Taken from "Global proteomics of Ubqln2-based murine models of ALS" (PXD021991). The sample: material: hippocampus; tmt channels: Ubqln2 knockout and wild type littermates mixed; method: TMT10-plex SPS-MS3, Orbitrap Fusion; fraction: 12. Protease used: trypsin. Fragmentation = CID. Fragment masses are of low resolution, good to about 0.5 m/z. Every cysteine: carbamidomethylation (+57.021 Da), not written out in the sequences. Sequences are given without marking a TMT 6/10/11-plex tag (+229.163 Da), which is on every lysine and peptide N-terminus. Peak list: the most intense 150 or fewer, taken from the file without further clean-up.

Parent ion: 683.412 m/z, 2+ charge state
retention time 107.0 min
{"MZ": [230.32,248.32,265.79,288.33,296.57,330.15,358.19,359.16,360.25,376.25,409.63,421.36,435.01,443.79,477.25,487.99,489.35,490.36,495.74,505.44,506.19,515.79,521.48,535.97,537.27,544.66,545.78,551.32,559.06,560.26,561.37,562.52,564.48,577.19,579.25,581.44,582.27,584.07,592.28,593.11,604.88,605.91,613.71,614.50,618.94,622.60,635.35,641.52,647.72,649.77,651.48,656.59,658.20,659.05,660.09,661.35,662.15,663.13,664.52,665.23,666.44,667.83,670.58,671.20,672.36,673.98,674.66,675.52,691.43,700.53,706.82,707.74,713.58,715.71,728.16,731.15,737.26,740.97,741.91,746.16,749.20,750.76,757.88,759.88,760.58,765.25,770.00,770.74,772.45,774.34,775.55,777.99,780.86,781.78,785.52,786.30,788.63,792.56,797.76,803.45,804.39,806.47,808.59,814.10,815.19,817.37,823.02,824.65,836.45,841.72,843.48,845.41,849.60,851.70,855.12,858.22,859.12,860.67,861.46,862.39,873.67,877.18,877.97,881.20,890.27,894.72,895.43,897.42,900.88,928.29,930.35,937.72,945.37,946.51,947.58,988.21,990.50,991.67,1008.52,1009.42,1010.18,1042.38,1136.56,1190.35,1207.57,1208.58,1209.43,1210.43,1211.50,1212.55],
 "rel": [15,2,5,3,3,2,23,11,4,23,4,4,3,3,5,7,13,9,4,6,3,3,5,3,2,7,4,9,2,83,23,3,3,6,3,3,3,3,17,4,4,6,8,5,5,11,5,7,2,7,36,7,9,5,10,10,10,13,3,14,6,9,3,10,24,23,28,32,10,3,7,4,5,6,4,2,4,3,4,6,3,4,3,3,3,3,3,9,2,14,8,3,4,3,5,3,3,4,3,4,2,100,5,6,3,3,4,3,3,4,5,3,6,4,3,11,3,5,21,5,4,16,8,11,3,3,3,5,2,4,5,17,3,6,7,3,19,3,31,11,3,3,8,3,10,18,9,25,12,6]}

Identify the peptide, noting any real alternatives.
QFSVDALK, probability 0.99

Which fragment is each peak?
m/z 330.15: a1
m/z 358.19: b1
m/z 376.25: y1
m/z 477.25: a2
m/z 489.35: y2
m/z 560.26: y3
m/z 561.37: y3 isotope
m/z 592.28: b3
m/z 593.11: b3 isotope
m/z 674.66: precursor-H2O++
m/z 675.52: y4
m/z 691.43: b4
m/z 774.34: y5
m/z 806.47: b5
m/z 843.48: y6-H2O
m/z 861.46: y6
m/z 862.39: y6 isotope
m/z 990.50: b7
m/z 991.67: b7 isotope
m/z 1008.52: y7
m/z 1009.42: y7 isotope

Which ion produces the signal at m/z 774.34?
The ion y5 gives the peak at m/z 774.34; it corresponds to the last 5 residues (VDALK), charge 1+.

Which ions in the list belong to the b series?
b1, b3, b4, b5 and b7.

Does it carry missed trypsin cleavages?
There are none.